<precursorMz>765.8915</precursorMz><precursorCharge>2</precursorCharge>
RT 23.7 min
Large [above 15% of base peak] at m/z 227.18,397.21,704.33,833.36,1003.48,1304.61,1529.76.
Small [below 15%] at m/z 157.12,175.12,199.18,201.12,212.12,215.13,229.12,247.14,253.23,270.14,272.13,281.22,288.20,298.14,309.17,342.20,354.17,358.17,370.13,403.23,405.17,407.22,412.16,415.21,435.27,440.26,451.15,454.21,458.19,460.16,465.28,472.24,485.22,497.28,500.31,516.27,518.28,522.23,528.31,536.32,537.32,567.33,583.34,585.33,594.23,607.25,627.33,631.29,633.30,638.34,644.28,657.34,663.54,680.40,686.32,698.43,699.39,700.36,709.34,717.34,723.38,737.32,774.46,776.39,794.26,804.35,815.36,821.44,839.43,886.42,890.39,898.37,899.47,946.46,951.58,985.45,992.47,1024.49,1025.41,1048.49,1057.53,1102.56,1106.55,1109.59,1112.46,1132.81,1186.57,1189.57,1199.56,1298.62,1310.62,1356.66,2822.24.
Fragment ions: 288.20 y2 | 403.23 y3 | 704.33 y6 | 833.36 y7 | 946.46 y8 | 1003.48 y9 | 1189.57 y11 | 1304.61 y12 | 709.34 y13^2 | 227.18 b2 | 342.20 b3 | 528.31 b5 | 585.33 b6 | 686.32 y6-H2O | 815.36 y7-H2O | 985.45 y9-H2O | 644.28 y12-NH3^2 | 680.40 b7-H2O | 500.31 a5 | 229.12 int LD
Peptide call: ILDSVGIEADDDRL (0.99)
Elemental formula: C64H107N17O26; Error: +7.3 ppm; Bond coverage: 9 of 13; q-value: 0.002; Order not shown by the fragments: S4-V5, A9-D11, R13-L14

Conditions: The sample was taken from Homo sapiens. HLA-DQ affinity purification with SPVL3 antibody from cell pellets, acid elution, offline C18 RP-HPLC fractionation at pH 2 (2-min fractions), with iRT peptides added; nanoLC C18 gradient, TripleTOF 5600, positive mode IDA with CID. A protease was not used on the sample before the peptides were measured. The measurements were made on TripleTOF 5600.